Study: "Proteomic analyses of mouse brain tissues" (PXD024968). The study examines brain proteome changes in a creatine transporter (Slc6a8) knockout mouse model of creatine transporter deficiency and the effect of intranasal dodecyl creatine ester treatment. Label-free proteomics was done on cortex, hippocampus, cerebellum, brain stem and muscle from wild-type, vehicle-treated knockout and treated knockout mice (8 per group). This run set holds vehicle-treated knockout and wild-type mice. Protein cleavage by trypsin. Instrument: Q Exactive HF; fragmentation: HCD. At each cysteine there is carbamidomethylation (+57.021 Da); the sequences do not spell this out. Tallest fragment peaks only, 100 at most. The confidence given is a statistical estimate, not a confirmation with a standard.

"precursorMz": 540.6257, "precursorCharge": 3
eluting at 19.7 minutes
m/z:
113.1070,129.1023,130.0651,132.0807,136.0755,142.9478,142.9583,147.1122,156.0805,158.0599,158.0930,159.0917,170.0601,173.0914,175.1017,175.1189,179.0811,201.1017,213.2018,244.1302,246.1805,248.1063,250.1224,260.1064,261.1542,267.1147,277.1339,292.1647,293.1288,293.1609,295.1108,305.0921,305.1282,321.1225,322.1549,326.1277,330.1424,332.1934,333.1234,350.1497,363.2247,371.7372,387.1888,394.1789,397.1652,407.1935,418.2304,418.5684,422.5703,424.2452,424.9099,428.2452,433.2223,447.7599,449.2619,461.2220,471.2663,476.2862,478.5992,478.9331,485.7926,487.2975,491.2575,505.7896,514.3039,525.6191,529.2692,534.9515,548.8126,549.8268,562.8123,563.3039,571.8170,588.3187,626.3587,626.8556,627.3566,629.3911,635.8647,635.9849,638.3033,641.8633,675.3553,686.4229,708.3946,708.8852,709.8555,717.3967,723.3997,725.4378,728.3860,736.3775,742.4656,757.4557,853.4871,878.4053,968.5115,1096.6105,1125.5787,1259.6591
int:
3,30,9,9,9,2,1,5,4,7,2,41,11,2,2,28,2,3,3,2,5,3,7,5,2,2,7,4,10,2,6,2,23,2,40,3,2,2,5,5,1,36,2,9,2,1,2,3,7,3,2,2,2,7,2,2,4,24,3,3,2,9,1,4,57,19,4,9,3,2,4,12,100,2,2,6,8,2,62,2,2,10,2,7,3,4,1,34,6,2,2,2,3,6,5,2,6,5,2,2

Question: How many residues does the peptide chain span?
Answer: Number of residues: 13.

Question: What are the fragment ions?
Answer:
* 136.0755 = immonium Y
* 158.0930 = y1-NH3
* 159.0917 = immonium W
* 175.1189 = y1
* 244.1302 = int(KN(deam))
* 292.1647 = int(YK)
* 322.1549 = a2
* 350.1497 = b2
* 363.2247 = y6-NH3++
* 371.7372 = y6++
* 407.1935 = int(YKN(deam))
* 424.2452 = y11+++
* 461.2220 = b3-NH3
* 478.5992 = y12+++
* 478.9331 = y12+++ 13C
* 485.7926 = y8++
* 487.2975 = y4
* 505.7896 = y9-NH3++
* 514.3039 = y9++
* 534.9515 = parent-NH3+++
* 562.8123 = y10-H2O++
* 563.3039 = y10-NH3++
* 571.8170 = y10++
* 626.8556 = y11-H2O++
* 627.3566 = y11-NH3++
* 635.8647 = y11++
* 708.3946 = y12-H2O++
* 708.8852 = y12-NH3++
* 717.3967 = y12++
* 725.4378 = y6-NH3
* 742.4656 = y6
* 878.4053 = b7

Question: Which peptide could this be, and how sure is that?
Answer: WYKN(deam)GVEVRPSKR (99%)